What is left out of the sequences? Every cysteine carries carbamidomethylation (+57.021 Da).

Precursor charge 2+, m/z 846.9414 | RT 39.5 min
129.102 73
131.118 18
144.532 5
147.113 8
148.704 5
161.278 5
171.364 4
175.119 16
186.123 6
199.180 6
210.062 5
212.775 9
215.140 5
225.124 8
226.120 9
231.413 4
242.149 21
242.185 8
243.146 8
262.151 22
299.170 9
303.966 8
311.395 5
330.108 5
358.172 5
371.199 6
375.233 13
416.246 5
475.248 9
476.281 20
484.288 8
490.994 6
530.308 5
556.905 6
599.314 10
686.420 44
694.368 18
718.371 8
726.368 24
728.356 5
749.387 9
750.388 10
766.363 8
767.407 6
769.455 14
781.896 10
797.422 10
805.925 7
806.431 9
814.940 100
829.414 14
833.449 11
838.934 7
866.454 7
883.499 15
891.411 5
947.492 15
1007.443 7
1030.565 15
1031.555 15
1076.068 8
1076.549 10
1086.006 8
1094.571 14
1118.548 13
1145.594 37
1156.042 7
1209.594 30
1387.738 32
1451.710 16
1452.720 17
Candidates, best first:
1. LQGGKDFNM(+15.99)PLTISR (0.99)
PTMs: oxidation on M9; Molecular formula: C73H121N21O23S; Theoretical neutral mass: 1691.8665 Da; Precursor error: +1.0 ppm; Share of listed intensity explained: 60%; Cleavages seen: 11 of 14; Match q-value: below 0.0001; Source protein: LIM domain-binding protein 3 (Ldb3, Q9JKS4); Residues: 17-31; Protein's organism: Mus musculus; Stretches of unproven order: L1-Q2, G4-K5, P10-L11
Fragment ions: y1 at 175.119; y2 at 262.151; y3 at 375.233; y4 at 476.281; y6 at 686.420; y7 at 833.449; y8 at 947.492; y9 at 1094.571; y10 at 1209.594; y13 at 1451.710; y13++ at 726.368; b2 at 242.149; b3 at 299.170; b5 at 484.288; b6 at 599.314; b9 at 1007.443; y7-CH4SO at 769.455; y8-CH4SO at 883.499; y9-CH4SO at 1030.565; y9-H2O at 1076.549; y10-CH4SO at 1145.594; y13-CH4SO at 1387.738; y13-CH4SO++ at 694.368; y14-NH3++ at 781.896; b2-NH3 at 225.124; precursor-CH4SO++ at 814.940; int(GGK) at 243.146; int(GGKD) at 358.172; y13 isotope at 1452.720

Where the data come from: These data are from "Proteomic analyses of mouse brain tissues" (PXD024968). Sample source (organism): Mus musculus. The proteins underwent trypsin digestion. Recorded with HCD fragmentation (instrument: Q Exactive HF).